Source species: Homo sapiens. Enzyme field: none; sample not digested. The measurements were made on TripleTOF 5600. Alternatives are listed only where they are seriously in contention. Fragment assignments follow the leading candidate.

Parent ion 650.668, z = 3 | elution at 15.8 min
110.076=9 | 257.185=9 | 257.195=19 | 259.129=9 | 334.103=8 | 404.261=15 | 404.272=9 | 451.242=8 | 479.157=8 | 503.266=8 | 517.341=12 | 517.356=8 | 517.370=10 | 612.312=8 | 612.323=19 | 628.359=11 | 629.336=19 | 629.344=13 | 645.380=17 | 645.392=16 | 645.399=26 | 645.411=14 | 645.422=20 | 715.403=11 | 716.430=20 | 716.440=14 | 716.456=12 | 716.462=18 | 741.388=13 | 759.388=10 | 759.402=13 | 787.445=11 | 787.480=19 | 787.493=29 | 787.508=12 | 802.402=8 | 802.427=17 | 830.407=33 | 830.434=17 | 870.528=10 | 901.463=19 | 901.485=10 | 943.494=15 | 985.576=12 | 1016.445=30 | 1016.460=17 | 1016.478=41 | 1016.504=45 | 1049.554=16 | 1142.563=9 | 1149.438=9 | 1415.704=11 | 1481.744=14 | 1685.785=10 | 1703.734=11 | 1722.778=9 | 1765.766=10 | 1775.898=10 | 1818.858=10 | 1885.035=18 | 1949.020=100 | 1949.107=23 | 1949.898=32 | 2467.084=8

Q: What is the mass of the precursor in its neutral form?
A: 1948.982 Da, which is the difference m/z − 1.00728 multiplied by 3.

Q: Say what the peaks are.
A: 404.261: y3 +TKR | 517.341: y4 +I | 645.399: y5 +Q | 716.440: y6 +A | 787.480: y7 +A | 1049.554: y9 +DM[+15.9949] | 612.323: y16+++ | 759.388: b6 | 830.407: b7 +A | 901.463: b8 +A | 451.242: b8++ | 1016.478: b9 +D | 1775.898: b16 | 628.359: y5-NH3 | 870.528: y8-CH4SO | 741.388: b6-H2O | 802.427: a7 | 629.336: parent-CH4SO+++ | 334.103: ADM[+15.9949] internal

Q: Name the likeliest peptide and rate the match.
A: DLRSWTAADM[+15.9949]AAQITKR - high